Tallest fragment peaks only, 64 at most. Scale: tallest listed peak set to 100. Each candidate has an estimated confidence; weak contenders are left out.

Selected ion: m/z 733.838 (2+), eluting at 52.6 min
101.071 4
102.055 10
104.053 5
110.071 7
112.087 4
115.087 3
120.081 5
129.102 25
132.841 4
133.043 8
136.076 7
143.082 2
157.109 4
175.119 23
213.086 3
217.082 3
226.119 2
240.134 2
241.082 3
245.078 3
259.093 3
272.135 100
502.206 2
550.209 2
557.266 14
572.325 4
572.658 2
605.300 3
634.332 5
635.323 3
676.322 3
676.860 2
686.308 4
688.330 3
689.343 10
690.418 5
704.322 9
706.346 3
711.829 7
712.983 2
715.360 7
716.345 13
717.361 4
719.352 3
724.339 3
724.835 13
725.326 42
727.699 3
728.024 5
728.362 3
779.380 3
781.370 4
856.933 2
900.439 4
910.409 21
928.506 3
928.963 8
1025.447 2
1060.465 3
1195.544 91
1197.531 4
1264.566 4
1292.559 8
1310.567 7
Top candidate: RN(+0.98)GIDETIC(+57.02)TMR [confident, 99%]
Modified residues: deamidation on N2 and carbamidomethylation on C9 | Residues the ladder does not order: G3-D5, T7-I8, T10-M11
Marked peaks:
175.119,y1
781.370,y6
910.409,y7
1195.544,y10
1310.567,y11
272.135,b2
557.266,b5
686.308,b6
900.439,b8
1060.465,b9
1292.559,b11
157.109,y1-H2O
550.209,y4-NH3
1264.566,a11
724.835,parent-H2O++
725.326,parent-NH3++
217.082,int. DE-CO
245.078,int. DE
102.055,immonium E
104.053,immonium M
112.087,immonium R-NH3
133.043,immonium C(cam)

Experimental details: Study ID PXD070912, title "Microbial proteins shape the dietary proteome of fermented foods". Sample details: material: tempeh; extract: SDS lysate, S-Trap tryptic peptides. Digest: trypsin. Tandem mass spectra were obtained on Orbitrap Exploris 480 by means of HCD fragmentation.